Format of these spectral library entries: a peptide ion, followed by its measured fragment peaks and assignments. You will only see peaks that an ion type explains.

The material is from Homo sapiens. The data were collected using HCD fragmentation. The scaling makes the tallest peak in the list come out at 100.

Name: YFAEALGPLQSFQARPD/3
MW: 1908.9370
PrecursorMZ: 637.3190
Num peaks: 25
120.081 100 imm. F
127.087 5 GP-CO internal
136.076 93 imm. Y
155.081 10 GP internal
183.149 10 PL-CO internal
211.143 9 PL internal
228.146 5 AR internal
231.098 21 y2
268.166 5 LGP internal
272.123 9 AEA internal
283.144 52 a2
311.138 18 b2
339.202 7 PLQ internal
387.197 9 y3
396.223 5 GPLQ internal
458.234 33 y4
465.724 6 y8-H2O++
569.271 22 y5-NH3
586.292 25 y5
733.362 21 y6
734.355 8 b7-H2O
752.358 7 b7
820.390 39 y7
931.426 7 y8-NH3
948.458 7 y8
Match confidence: almost certain

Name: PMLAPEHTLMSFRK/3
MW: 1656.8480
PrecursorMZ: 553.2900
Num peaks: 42
110.072 27 imm. H
120.081 6 imm. F
129.103 5 y1-H2O
157.134 7 LA-CO internal
185.129 5 LA internal
201.106 91 a2
217.137 12 ML-CO internal
227.103 10 PE internal
229.101 63 b2
239.114 5 HT internal
245.132 12 ML internal
267.108 4 EH internal
316.170 6 MLA internal
342.185 21 b3
364.162 9 PEH internal
388.691 13 b7++
413.222 14 b4
430.210 7 b8-H2O++
439.215 10 b8++
501.272 20 y8-H2O++
510.277 27 b5
537.316 18 y4
547.287 7 precursor-H2O+++
565.794 6 y9-H2O++
574.799 5 y9++
614.320 35 y10-H2O++
623.325 100 y10++
639.319 9 b6
649.838 16 y11-H2O++
650.340 16 y5-H2O
651.335 9 y5-NH3
658.843 44 y11++
668.355 36 y5
706.379 13 y12-H2O++
715.385 38 y12++
771.900 10 y13-H2O++
772.402 14 y13-H2O++ 13C
780.905 28 y13++
882.487 43 y7
1019.545 12 y8
1148.584 7 y9
1245.643 15 y10
Match confidence: almost certain

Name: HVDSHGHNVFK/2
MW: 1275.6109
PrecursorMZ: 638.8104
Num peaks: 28
110.071 100 imm. H
120.080 11 imm. F
129.102 43 y1-H2O
130.086 13 y1-NH3
147.112 29 y1
209.139 81 a2
237.134 51 b2
276.171 3 y2-H2O
294.181 28 y2
334.149 11 b3-H2O
352.159 12 b3
385.669 10 b7++
393.246 3 y3
442.690 53 b8++
492.224 33 b9++
507.291 6 y4
565.760 3 b10++
570.282 7 y10++
576.248 3 b5
629.803 7 precursor-H2O++
633.273 9 b6
701.368 9 y6
884.372 11 b8
925.461 7 y8
983.433 8 b9
1023.463 3 y9-NH3
1040.487 27 y9
1139.551 8 y10
Match confidence: almost certain